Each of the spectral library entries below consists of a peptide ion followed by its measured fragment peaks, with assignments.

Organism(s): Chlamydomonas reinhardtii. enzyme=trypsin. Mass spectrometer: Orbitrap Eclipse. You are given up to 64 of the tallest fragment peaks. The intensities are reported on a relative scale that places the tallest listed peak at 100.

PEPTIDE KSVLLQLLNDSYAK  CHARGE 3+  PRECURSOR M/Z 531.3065
156.490	7	?
160.873	7	?
163.694	6	?
170.111	6	?
170.808	6	?
170.844	7	?
174.354	7	?
179.732	8	?
180.633	8	?
181.515	100	?
181.520	23	?
184.842	8	?
188.406	7	?
204.780	7	?
223.802	9	?
245.470	7	?
247.027	8	?
295.815	10	?
305.647	8	?
305.814	8	?
327.534	8	?
337.144	8	?
339.059	8	?
406.339	8	?
428.287	26	b4
468.246	16	y4
494.620	8	?
541.371	33	b5
553.445	9	?
572.840	10	?
576.234	9	?
583.273	14	y5
669.430	41	b6
697.315	68	y6
782.514	51	b7
810.398	25	y7
923.483	29	y8
964.147	9	?
1368.798	10	?
1554.780	10	?
1636.664	9	?
Estimated confidence: firm

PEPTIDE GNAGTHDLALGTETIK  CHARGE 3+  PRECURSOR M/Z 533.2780
155.045	13	b2-NH3
157.133	6	?
159.077	4	int. GT
171.085	4	?
172.072	27	b2
181.516	38	?
183.149	4	?
209.103	16	?
241.405	4	?
243.109	6	b3
258.337	4	?
260.394	4	?
280.503	4	?
297.192	8	?
315.676	6	y6-H2O(2+)
325.186	6	?
361.166	14	?
361.244	10	y3
366.159	6	?
369.681	5	?
372.219	11	y7-H2O(2+)
381.225	8	y7(2+)
389.167	5	int. GTET
398.314	5	?
410.682	5	b9-NH3(2+)
411.162	5	int. GTHD
417.710	5	?
465.747	5	?
482.200	6	?
484.241	7	?
490.288	6	y4
505.289	7	?
509.007	6	?
521.934	7	?
556.478	5	?
591.334	11	y5
593.836	4	?
599.328	7	y11(2+)
599.829	7	y11(2+) 13C
630.346	13	y6-H2O
636.237	14	b7-NH3
643.616	6	?
648.357	100	y6
666.321	6	?
668.729	4	?
669.357	7	y13-H2O(2+)
675.111	4	?
678.363	13	y13(2+)
703.166	5	?
704.876	5	y14-H2O(2+)
705.377	5	y14-H2O(2+) 13C
713.881	35	y14(2+)
714.382	35	y14(2+) 13C
749.322	12	b8-NH3
761.441	29	y7
766.348	15	b8
802.349	5	?
819.374	5	b9-H2O
820.359	22	b9-NH3
832.478	14	y8
837.385	25	b9
1060.587	7	y10
1088.966	6	?
1821.268	5	?
Estimated confidence: firm

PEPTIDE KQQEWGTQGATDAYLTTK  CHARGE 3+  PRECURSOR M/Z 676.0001
152.546	9	?
159.524	9	?
161.879	10	?
181.514	74	?
181.519	45	?
184.108	10	b3-H2O(2+)
213.065	14	?
217.614	9	?
223.083	9	?
240.097	11	?
240.259	10	?
248.160	13	y2
255.108	9	?
342.170	10	?
349.208	40	y3
366.196	10	?
377.524	11	?
385.220	25	b3
411.670	10	?
422.701	21	?
462.292	22	y4
471.199	11	?
489.241	13	?
497.236	13	b4-NH3
514.262	30	b4
530.260	11	?
531.290	28	?
542.746	13	?
549.765	12	?
550.760	18	?
561.778	11	?
625.356	48	y5
648.303	12	?
665.327	29	?
666.319	14	?
671.000	41	?
671.664	36	?
694.314	11	?
696.392	43	y6
711.004	52	?
748.701	24	?
791.713	27	?
792.048	50	?
799.399	13	?
811.419	60	y7
829.408	22	?
844.395	21	?
898.336	16	?
912.466	76	y8
969.886	12	?
983.504	25	y9
1040.525	100	y10
Estimated confidence: firm